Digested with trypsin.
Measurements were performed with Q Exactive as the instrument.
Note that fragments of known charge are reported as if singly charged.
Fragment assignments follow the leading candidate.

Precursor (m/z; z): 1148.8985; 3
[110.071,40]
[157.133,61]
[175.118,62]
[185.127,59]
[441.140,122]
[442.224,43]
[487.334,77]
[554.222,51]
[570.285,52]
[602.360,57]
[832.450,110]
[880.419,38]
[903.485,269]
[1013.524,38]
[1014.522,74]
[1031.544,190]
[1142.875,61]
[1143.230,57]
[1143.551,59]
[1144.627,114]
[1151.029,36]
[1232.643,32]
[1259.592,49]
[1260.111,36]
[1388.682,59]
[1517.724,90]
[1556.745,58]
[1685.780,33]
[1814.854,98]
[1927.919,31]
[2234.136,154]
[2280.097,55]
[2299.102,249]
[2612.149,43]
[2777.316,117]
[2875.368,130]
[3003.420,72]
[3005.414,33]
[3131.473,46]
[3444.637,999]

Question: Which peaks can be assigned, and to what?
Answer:
y(1)+: 175.118
y(4)+: 487.334
y(5)+: 602.360
y(7)+: 832.450
y(8)+: 903.485
y(9)+: 1031.544
y(10)+: 1144.627
y(12)+: 1388.682
y(13)+: 1517.724
y(15)++: 880.419
y(24)+: 2875.368
y(25)+: 3003.420
y(26)+: 3131.473
b(2)+: 185.127
b(4)+: 442.224
b(5)+: 570.285
b(13)+: 1556.745
b(14)+: 1685.780
b(15)+: 1814.854
b(16)+: 1927.919
b(19)++: 1151.029
y(9)-H2O+: 1013.524
y(9)-NH3+: 1014.522
a(2)+: 157.133
precursor-H2O+++: 1142.875
precursor-NH3+++: 1143.230

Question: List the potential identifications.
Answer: ALEQQVEEMRTQLEELEDELQATEDAKLR, 99%

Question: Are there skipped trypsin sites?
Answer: 2 (after R10 and K27).

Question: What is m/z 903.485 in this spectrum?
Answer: The peak at m/z 903.485 belongs to y(8)+, i.e. the last 8 residues (ATEDAKLR), charge 1+.

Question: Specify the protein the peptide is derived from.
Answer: Myosin-10 (MYH10, P35580), residues 1536 to 1564.